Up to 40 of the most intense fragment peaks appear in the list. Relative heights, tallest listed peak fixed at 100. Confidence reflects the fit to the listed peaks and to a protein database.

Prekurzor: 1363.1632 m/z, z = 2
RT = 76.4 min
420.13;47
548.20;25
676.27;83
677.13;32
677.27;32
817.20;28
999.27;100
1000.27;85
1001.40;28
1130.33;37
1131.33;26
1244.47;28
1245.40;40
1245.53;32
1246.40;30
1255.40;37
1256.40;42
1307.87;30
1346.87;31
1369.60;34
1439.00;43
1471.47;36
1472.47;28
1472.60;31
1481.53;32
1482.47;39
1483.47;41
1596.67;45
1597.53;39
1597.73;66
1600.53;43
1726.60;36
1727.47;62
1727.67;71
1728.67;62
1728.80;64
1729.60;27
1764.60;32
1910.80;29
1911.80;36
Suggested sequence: [TMTpro]-DQQSAFYE[Dehydrated]ILNMPNLNEEQR (20%); else [TMTpro]-DQQS[Dehydrated]AFYEILNMPNLNEEQR (15%)
Observed mass: 2724.312 Da
Fragment matches, assuming the first: 999.27 = y8, 676.27 = b3, 420.13 = b1, 1130.33 = y9, 1255.40 = b8, 1726.60 = b12, 1481.53 = b10, 677.13 = b3 13C, 1244.47 = y10, 817.20 = b5-NH3, 1131.33 = y9 13C, 548.20 = b2

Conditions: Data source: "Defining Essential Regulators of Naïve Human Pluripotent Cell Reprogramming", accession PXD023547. Sample species: Homo sapiens. Experimental condition: material: pluripotent stem cell chromatin; extract: anti-PCGF3+5 chromatin immunoprecipitation (RIME). Protease: trypsin. How were the spectra acquired? On Orbitrap Fusion Lumos, using CID. Fragment tolerance: 0.5 m/z.